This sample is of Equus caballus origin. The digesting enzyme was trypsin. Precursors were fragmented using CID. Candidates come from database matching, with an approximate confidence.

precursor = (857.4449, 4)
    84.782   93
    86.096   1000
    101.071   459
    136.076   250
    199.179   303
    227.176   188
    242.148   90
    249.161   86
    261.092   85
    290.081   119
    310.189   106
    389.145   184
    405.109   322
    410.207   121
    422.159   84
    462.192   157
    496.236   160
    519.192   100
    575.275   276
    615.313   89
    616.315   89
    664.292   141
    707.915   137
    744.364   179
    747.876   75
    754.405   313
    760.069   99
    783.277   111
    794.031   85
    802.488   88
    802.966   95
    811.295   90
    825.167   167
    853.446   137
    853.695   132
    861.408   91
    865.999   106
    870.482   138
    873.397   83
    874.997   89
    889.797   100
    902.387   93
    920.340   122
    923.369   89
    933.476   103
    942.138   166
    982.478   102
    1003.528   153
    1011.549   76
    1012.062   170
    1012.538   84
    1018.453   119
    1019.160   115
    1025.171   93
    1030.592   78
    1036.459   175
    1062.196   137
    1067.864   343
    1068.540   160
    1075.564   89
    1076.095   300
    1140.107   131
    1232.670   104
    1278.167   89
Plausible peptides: {"ILQMEEEYIQQLC[+57.0215]EDIIHLKPDVVITEK": "good, 90%"}
Modified residues: carbamidomethylation on C13
Calculated mass: 3425.7462 Da
Mass error: +1.2 ppm
Bonds covered: 9 of 27
Stretches of unproven order: Q3-E5, L12-C13, E14-K28
Annotated peaks:
    84.782   93 <?>
    86.096   1000 <Imm-L/I>
    101.071   459 <Imm-Q>
    136.076   250 <Imm-Y>
    199.179   303 <a2>
    227.176   188 <b2>
    242.148   90 <?>
    249.161   86 <?>
    261.092   85 <?>
    290.081   119 <?>
    310.189   106 <?>
    389.145   184 <int(QME)>
    405.109   322 <?>
    410.207   121 <?>
    422.159   84 <?>
    462.192   157 <?>
    496.236   160 <?>
    519.192   100 <?>
    575.275   276 <?>
    615.313   89 <b5>
    616.315   89 <?>
    664.292   141 <?>
    707.915   137 <?>
    744.364   179 <b6>
    747.876   75 <?>
    754.405   313 <?>
    760.069   99 <y19 3+>
    783.277   111 <?>
    794.031   85 <?>
    802.488   88 <?>
    802.966   95 <?>
    811.295   90 <?>
    825.167   167 <?>
    853.446   137 <?>
    853.695   132 <?>
    861.408   91 <?>
    865.999   106 <y15-H2O 2+>
    870.482   138 <?>
    873.397   83 <b7>
    874.997   89 <y15 2+>
    889.797   100 <?>
    902.387   93 <?>
    920.340   122 <?>
    923.369   89 <?>
    933.476   103 <?>
    942.138   166 <?>
    982.478   102 <?>
    1003.528   153 <?>
    1011.549   76 <y17 2+>
    1012.062   170 <?>
    1012.538   84 <?>
    1018.453   119 <b8-H2O>
    1019.160   115 <?>
    1025.171   93 <?>
    1030.592   78 <?>
    1036.459   175 <b8>
    1062.196   137 <?>
    1067.864   343 <?>
    1068.540   160 <?>
    1075.564   89 <y18 2+>
    1076.095   300 <?>
    1140.107   131 <?>
    1232.670   104 <?>
    1278.167   89 <?>